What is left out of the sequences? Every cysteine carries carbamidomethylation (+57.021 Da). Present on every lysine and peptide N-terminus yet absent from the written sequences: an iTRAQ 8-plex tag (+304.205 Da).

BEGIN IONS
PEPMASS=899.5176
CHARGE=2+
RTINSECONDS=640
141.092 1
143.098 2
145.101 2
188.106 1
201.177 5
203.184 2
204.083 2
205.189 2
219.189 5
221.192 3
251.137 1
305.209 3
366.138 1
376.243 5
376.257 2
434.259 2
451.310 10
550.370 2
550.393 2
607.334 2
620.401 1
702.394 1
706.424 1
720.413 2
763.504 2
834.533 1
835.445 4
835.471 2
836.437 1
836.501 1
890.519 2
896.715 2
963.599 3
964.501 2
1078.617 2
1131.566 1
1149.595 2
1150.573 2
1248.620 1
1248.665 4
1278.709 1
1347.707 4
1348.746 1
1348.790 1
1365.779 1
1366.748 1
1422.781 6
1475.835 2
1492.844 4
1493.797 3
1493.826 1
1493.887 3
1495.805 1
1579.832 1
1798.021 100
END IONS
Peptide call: AGSSIDEANVVK (secure, 99%)
PTMs: only the fixed ones | Elemental formula: C63[13C]14H132N20[15N]2O26 | Monoisotopic mass: 1797.0094 Da | Precursor mass error: +6.3 ppm | Bond coverage: 10 of 11 | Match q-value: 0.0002
Assigned peaks: y1 at 451.31; y2 at 550.39; y4 at 763.50; y5 at 834.53; y7 at 1078.62; y9 at 1278.71; y10 at 1365.78; y11 at 1422.78; b1 at 376.24; b4 at 607.33; b5 at 720.41; b6 at 835.45; b7 at 964.50; b10 at 1248.62; b11 at 1347.71; y10-NH3 at 1348.75; b9-H2O at 1131.57; prec-H2O(2+) at 890.52; prec at 1798.02

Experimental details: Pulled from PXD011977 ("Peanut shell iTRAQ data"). Species: Arachis hypogaea. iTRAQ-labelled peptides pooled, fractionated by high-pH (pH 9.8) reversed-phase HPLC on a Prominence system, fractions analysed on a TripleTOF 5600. The digesting enzyme was trypsin. The mass spectrometer used for acquisition was TripleTOF 5600.